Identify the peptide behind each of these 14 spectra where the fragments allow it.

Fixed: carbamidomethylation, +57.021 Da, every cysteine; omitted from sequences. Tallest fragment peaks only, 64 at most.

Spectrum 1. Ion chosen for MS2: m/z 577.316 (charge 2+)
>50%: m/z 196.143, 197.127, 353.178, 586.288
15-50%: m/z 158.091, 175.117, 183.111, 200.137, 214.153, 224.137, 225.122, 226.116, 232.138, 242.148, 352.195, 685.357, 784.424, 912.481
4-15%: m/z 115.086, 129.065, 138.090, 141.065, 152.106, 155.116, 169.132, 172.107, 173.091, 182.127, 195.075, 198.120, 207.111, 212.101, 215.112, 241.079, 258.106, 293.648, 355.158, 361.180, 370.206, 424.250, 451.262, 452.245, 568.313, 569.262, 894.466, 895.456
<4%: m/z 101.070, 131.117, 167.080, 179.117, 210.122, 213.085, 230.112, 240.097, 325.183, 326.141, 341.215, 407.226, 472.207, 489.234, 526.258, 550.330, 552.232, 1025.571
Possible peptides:
1) QLINVYFTR (confidence 80%)
Precursor neutral mass: 1152.617 Da
Fragment matches: 101.070 (a1); 158.091 (y1-NH3); 175.117 (y1); 214.153 (a2); 224.137 (b2-H2O); 225.122 (b2-NH3); 242.148 (b2); 293.648 (y4²⁺); 341.215 (internal-LIN); 451.262 (b4-H2O); 452.245 (b4-NH3); 550.330 (b5-H2O); 568.313 (p-H2O²⁺); 569.262 (y4-NH3); 586.288 (y4); 685.357 (y5); 894.466 (y7-H2O); 895.456 (y7-NH3); 912.481 (y7); 1025.571 (y8)

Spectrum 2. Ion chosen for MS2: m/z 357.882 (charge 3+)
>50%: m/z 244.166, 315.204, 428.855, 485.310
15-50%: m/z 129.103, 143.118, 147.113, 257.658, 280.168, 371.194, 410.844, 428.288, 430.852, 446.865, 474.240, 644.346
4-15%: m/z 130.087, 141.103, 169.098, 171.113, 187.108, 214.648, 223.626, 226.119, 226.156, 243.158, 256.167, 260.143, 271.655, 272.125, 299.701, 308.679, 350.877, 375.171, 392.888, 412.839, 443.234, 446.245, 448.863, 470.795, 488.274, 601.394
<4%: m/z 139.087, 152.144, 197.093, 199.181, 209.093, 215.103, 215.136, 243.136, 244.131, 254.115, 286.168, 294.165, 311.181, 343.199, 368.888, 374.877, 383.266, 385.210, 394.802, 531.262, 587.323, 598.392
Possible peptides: no peptide assigned
Precursor neutral mass: 1070.624 Da

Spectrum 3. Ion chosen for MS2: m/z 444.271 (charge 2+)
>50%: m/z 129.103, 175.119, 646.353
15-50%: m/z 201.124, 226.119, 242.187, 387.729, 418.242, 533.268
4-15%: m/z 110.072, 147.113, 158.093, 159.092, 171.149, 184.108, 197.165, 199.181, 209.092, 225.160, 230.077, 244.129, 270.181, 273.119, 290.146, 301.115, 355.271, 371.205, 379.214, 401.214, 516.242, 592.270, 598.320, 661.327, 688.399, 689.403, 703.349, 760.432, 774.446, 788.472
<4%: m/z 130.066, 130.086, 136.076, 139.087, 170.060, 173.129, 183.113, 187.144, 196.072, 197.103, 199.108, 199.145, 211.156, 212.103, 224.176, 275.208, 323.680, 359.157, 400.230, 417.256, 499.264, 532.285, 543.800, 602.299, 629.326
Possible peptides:
1) LKIDKDR (confidence 95%)
Modifications: none
Cleavages seen: 6 of 6
Taxon: Mytilus galloprovincialis
Precursor neutral mass: 886.527 Da
Fragment matches: 158.093 (y1-NH3); 175.119 (y1); 224.176 (b2-H2O); 225.160 (b2-NH3); 242.187 (b2); 244.129 (internal-DK); 273.119 (y2-NH3); 290.146 (y2); 323.680 (y5²⁺); 355.271 (b3); 359.157 (internal-DKD); 379.214 (y6-NH3²⁺); 387.729 (y6²⁺); 400.230 (y3-H2O); 401.214 (y3-NH3); 418.242 (y3); 516.242 (y4-NH3); 533.268 (y4); 629.326 (y5-NH3); 646.353 (y5); 774.446 (y6)

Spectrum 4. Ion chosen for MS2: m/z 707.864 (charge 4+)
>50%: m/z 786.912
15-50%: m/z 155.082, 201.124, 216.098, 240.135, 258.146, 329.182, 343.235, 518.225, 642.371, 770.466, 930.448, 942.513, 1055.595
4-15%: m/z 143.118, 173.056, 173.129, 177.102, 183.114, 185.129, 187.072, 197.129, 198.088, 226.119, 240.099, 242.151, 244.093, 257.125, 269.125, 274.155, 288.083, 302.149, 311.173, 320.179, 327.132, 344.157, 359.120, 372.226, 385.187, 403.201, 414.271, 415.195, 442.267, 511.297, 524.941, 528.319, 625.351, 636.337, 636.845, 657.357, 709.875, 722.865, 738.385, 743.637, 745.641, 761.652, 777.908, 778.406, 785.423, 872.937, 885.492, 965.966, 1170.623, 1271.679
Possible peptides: no peptide assigned
Precursor neutral mass: 2827.427 Da

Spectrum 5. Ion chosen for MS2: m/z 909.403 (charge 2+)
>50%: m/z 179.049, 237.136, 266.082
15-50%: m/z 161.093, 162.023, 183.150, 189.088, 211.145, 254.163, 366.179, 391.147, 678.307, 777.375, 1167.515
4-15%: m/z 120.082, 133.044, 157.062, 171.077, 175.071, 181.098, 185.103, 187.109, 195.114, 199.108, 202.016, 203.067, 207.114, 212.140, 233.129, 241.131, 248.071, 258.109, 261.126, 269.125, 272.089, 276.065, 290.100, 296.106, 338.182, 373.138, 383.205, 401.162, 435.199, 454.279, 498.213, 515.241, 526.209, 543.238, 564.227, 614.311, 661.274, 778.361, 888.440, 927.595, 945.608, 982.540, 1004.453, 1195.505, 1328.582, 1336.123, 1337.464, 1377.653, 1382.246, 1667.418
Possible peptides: no reliable match
Precursor neutral mass: 1816.791 Da

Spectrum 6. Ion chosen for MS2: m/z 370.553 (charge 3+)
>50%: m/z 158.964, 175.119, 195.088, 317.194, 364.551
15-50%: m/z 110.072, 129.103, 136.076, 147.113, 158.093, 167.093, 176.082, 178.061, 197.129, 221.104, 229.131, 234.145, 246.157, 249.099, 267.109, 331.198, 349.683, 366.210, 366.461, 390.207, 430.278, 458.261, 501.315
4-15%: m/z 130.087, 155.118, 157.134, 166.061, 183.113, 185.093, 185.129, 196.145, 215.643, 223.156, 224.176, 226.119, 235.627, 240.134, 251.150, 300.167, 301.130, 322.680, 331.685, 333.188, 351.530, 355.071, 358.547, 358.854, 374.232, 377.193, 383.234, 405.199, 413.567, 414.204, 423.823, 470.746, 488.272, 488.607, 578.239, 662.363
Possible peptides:
1) EHKITAIAAR (confidence 95%)
Modifications: none
Cleavages seen: 6 of 9
Taxon: Mytilus galloprovincialis
Precursor neutral mass: 1108.637 Da
Fragment matches: 110.072 (immonium H); 158.093 (y1-NH3); 175.119 (y1); 215.643 (y4²⁺); 229.131 (y2-NH3); 246.157 (y2); 249.099 (b2-H2O); 267.109 (b2); 300.167 (y3-NH3); 317.194 (y3); 331.685 (b6-H2O²⁺); 364.551 (p-H2O³⁺); 377.193 (b3-H2O); 430.278 (y4); 501.315 (y5); 662.363 (b6-H2O)

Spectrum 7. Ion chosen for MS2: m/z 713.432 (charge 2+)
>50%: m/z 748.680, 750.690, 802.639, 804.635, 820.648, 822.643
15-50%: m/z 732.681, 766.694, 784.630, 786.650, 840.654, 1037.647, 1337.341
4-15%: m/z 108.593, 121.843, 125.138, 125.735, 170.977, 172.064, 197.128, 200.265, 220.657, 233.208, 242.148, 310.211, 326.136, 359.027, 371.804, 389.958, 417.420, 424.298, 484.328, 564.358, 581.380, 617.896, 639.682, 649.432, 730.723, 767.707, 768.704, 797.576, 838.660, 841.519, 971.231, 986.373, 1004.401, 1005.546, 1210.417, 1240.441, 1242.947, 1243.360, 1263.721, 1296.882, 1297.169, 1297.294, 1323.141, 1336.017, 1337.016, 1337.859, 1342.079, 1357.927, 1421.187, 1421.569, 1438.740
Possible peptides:
1) LAGFPVLFPPVIR (confidence 65%)
Precursor neutral mass: 1424.849 Da
Fragment matches: 242.148 (b3); 484.328 (y4); 564.358 (y5-NH3); 581.380 (y5); 841.519 (y7); 1037.647 (y9)

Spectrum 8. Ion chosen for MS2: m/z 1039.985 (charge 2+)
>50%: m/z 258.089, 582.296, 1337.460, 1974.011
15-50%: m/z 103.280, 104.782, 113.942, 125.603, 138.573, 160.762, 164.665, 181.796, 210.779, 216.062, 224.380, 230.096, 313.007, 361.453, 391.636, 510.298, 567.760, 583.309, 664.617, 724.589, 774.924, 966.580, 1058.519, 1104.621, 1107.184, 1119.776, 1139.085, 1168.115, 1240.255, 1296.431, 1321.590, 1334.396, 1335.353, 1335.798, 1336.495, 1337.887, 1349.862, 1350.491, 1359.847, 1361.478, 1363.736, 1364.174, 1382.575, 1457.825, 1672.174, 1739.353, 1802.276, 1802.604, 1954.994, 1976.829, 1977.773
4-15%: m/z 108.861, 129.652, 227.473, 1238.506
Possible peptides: not identified
Precursor neutral mass: 2077.955 Da

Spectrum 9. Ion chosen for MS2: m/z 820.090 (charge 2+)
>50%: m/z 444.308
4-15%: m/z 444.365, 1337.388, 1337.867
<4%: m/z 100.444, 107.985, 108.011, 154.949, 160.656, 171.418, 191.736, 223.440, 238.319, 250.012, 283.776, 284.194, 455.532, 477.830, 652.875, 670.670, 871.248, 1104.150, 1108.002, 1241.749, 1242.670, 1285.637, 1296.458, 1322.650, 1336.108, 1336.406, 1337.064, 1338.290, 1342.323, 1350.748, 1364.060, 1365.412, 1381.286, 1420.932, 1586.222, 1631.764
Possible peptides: no peptide assigned
Precursor neutral mass: 1638.165 Da

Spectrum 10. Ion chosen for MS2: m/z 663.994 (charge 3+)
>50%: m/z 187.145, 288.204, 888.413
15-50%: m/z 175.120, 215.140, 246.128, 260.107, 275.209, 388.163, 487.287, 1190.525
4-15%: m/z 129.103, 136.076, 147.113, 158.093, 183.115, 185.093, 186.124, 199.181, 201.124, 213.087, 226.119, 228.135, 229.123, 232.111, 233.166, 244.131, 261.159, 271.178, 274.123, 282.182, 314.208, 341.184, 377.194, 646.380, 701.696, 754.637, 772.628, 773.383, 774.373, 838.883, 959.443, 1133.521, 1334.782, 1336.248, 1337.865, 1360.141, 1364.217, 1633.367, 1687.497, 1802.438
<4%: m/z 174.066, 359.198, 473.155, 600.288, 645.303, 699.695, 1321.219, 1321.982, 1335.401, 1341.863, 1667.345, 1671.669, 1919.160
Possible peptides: not identified
Precursor neutral mass: 1988.960 Da

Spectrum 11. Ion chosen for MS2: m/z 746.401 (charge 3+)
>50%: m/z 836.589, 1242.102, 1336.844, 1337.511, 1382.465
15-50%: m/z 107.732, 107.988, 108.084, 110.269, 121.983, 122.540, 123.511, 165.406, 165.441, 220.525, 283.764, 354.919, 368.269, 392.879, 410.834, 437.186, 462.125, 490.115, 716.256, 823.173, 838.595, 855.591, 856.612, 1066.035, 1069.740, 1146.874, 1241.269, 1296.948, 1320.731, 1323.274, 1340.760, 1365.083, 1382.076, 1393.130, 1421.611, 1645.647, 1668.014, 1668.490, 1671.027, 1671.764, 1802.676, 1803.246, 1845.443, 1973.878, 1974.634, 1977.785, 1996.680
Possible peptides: not identified
Precursor neutral mass: 2236.181 Da

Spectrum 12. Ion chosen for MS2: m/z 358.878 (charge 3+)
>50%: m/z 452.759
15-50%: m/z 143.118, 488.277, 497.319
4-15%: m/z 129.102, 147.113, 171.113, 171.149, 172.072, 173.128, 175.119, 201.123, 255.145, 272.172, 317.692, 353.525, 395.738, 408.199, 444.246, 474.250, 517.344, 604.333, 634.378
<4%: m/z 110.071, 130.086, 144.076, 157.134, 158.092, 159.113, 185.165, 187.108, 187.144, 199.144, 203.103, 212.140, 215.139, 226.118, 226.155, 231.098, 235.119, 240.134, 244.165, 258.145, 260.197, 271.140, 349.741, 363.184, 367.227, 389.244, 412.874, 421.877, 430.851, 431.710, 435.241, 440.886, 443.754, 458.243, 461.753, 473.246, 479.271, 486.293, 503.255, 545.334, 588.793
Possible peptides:
1) GINGVHPKPR (confidence 98%)
Modifications: none
Cleavages seen: 7 of 9
Taxon: Mytilus galloprovincialis
Precursor neutral mass: 1073.612 Da
Fragment matches: 110.071 (immonium H); 143.118 (a2); 144.076 (internal-NG-CO); 158.092 (y1-NH3); 171.113 (b2); 172.072 (internal-NG); 175.119 (y1); 226.155 (internal-PK); 235.119 (internal-HP); 255.145 (y2-NH3); 271.140 (internal-NGV); 272.172 (y2); 317.692 (y5²⁺); 367.227 (y6²⁺); 395.738 (y7²⁺); 408.199 (internal-NGVH); 444.246 (y8-NH3²⁺); 452.759 (y8²⁺); 497.319 (y4); 634.378 (y5)

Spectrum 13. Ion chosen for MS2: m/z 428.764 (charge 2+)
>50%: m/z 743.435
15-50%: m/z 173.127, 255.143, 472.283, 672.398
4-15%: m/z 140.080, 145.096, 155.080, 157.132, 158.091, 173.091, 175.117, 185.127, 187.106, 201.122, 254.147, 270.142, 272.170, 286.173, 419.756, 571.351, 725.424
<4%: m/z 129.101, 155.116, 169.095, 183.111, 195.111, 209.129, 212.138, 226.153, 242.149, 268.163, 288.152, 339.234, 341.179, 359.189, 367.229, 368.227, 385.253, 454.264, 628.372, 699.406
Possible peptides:
1) LSALSLPR (confidence 85%)
Modifications: none
Cleavages seen: 6 of 7
Taxon: Mytilus galloprovincialis
Precursor neutral mass: 855.513 Da
Fragment matches: 157.132 (internal-AL-CO); 158.091 (y1-NH3); 173.127 (a2); 175.117 (y1); 183.111 (b2-H2O); 185.127 (internal-AL); 201.122 (b2); 254.147 (b3-H2O); 255.143 (y2-NH3); 272.170 (y2); 359.189 (internal-SALS); 367.229 (b4-H2O); 368.227 (y3-NH3); 385.253 (y3); 419.756 (p-H2O²⁺); 454.264 (b5-H2O); 472.283 (y4); 725.424 (y7-H2O); 743.435 (y7)

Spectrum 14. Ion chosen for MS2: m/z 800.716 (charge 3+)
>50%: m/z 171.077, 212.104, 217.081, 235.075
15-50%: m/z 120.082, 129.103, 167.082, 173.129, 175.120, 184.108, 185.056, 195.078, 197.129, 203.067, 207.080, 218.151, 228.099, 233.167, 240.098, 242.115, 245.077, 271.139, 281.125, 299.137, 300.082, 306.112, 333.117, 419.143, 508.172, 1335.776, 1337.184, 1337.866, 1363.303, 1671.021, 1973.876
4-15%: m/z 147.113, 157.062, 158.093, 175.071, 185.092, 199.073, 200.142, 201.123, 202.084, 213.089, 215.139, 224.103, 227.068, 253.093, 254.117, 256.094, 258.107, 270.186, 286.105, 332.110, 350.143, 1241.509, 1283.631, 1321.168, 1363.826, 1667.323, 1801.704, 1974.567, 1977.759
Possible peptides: no confident match
Precursor neutral mass: 2399.126 Da

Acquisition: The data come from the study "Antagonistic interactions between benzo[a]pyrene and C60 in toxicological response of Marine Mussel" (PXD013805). The sample was obtained from Mytilus galloprovincialis. Experimental condition: material: digestive gland. Enzyme used for proteolysis: trypsin. Instrument of acquisition: LTQ Orbitrap Velos.